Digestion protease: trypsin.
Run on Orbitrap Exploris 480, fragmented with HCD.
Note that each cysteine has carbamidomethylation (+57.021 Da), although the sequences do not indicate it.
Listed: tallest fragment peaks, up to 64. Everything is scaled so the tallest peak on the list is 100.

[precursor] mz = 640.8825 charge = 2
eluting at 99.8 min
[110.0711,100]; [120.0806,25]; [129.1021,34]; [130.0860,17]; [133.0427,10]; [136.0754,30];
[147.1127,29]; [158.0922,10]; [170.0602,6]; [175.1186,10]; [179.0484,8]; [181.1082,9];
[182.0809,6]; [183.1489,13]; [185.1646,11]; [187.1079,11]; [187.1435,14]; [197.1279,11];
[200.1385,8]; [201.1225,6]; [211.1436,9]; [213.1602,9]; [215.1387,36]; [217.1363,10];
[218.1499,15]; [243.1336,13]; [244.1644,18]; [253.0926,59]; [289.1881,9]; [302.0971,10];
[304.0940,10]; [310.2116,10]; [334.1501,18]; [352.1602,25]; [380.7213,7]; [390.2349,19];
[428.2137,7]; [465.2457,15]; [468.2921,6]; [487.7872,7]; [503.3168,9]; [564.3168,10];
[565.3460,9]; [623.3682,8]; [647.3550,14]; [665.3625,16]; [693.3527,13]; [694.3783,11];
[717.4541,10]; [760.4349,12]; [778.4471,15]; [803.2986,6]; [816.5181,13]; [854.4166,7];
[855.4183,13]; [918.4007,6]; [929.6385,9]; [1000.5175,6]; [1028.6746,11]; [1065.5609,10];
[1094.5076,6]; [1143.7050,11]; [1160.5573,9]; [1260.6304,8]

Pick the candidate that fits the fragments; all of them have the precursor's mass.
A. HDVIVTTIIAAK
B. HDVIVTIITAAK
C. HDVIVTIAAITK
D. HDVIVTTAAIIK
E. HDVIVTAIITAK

Candidate B, HDVIVTIITAAK. Compare the matched b and y ions: 12 for A, 15 for B, 12 for C, 10 for D and 11 for E.

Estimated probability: 0.99
Marked peaks:
110.0711	imm H
129.1021	y1-H2O
130.0860	y1-NH3
147.1127	y1
185.1646	VI-CO internal
187.1435	TI-CO internal
197.1279	TI-H2O internal
200.1385	y2-H2O
201.1225	y2-NH3
213.1602	VI internal
215.1387	TI internal
218.1499	y2
253.0926	b2
289.1881	y3
334.1501	b3-H2O
352.1602	b3
380.7213	b7-H2O 2+
390.2349	y4
465.2457	b4
487.7872	b9-H2O 2+
503.3168	y5
564.3168	b5
647.3550	b6-H2O
665.3625	b6
717.4541	y7
760.4349	b7-H2O
778.4471	b7
816.5181	y8
1028.6746	y10
1143.7050	y11